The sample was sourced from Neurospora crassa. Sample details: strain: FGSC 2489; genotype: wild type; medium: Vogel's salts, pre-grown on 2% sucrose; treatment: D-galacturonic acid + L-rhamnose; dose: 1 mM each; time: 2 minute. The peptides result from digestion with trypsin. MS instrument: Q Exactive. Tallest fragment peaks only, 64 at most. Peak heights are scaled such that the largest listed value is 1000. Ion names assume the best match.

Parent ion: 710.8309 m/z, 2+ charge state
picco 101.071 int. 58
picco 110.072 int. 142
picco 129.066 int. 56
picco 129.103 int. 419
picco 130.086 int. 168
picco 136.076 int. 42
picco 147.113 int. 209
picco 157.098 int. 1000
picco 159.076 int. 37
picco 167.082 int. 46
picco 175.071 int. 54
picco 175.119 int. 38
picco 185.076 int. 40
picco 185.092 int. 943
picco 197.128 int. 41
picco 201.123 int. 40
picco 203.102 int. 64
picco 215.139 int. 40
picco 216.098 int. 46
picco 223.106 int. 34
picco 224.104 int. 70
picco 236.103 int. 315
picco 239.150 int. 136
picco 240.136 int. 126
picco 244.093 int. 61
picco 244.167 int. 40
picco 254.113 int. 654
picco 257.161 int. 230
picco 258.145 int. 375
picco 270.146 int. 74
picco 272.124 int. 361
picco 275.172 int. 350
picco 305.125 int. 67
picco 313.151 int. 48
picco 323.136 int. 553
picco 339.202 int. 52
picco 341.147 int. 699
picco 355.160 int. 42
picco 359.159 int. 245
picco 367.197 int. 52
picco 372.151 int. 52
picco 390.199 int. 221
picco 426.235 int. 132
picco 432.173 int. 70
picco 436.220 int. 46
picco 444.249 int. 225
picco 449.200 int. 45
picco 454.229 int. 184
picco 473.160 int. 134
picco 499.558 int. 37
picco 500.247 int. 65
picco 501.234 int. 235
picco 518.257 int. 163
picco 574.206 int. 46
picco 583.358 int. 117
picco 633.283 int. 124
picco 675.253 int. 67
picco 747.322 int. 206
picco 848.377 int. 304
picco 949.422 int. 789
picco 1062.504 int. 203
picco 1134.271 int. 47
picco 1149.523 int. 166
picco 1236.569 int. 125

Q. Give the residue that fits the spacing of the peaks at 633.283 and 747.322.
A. Gap: 114.039 | Match: asparagine (N) | Residue mass: 114.043

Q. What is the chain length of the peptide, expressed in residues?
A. 13 residues long.

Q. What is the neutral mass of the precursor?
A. Applying (m/z − 1.00728) × 2 yields 1419.647 Da.

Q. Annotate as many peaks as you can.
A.
y1 +K 147.11
y2 +Q 275.17
y3 +D 390.20
y4 +Q 518.26
y5 +D 633.28
y6 +N 747.32
y7 +T 848.38
y8 +T 949.42
y9 +I 1062.50
y11 +SS 1236.57
b2 +SP 185.09
b3 +S 272.12
b4 +S 359.16
y1-H2O 129.10
y1-NH3 130.09
y2-H2O 257.16
y2-NH3 258.15
y4-H2O 500.25
y4-NH3 501.23
b2-H2O 167.08
b3-H2O 254.11
b4-H2O 341.15
b5-H2O 454.23
a2 157.10
internal-SS 175.07
internal-IT-H2O 197.13
internal-SI 201.12
internal-TT 203.10
internal-IT 215.14
internal-TN 216.10
internal-DQ 244.09
internal-QDQ 372.15
internal-TTND 432.17
internal-NDQD 473.16
imm Q 101.07

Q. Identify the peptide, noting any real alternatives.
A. SPSSITTNDQDQK
Reliability: 0.99
Runners-up: none

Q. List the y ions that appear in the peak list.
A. y1, y2, y3, y4, y5, y6, y7, y8, y9 and y11.

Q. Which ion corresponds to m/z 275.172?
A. The peak at m/z 275.172 belongs to y2, i.e. the last 2 residues (QK), charge 1+.

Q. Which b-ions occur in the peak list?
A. b2, b3 and b4.